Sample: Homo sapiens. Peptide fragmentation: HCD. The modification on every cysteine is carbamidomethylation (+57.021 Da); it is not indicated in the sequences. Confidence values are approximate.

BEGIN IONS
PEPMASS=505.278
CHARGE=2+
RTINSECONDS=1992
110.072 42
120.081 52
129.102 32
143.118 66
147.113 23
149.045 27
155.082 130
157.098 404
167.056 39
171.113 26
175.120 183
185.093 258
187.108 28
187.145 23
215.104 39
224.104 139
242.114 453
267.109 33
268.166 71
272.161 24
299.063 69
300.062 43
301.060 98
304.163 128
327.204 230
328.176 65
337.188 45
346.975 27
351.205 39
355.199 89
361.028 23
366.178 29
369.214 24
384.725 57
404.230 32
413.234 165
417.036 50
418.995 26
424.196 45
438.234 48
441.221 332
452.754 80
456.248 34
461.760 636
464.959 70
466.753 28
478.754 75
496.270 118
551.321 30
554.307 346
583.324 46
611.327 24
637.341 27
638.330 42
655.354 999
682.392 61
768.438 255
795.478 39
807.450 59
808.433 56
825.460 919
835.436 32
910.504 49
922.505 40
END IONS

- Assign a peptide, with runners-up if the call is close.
  1. SPGLTIHER	secure, 98%

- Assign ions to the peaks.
  immonium H at 110.072 | internal GL-28 at 143.118 | internal PG at 155.082 | a2 at 157.098 | internal GL at 171.113 | y1 at 175.120 | b2 at 185.093 | b3-18 at 224.104 | b3 at 242.114 | internal HE at 267.109 | internal PGL at 268.166 | internal GLT at 272.161 | y2 at 304.163 | a4 at 327.204 | b4-18 at 337.188 | b4 at 355.199 | internal PGLT at 369.214 | y6^2 at 384.725 | y7-18^2 at 404.230 | y7^2 at 413.234 | y3-17 at 424.196 | b5-18 at 438.234 | y3 at 441.221 | y8-18^2 at 452.754 | b5 at 456.248 | y8^2 at 461.760 | precursor-18^2 at 496.270 | b6-18 at 551.321 | y4 at 554.307 | y5-18 at 637.341 | y5-17 at 638.330 | y5 at 655.354 | y6 at 768.438 | y7-18 at 807.450 | y7-17 at 808.433 | y7 at 825.460 | b8 at 835.436 | y8 at 922.505

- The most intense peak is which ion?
  Ion y5 is the peak at m/z 655.354: the last 5 residues (TIHER), charge 1+.

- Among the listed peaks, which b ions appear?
  b2, b3, b4, b5 and b8.

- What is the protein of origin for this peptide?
  Synaptotagmin-like protein 2 (SYTL2, Q9HCH5), residues 301 to 309; number of other genes with the same peptide: 1.

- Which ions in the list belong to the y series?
  y1, y2, y3, y4, y5, y6, y7 and y8.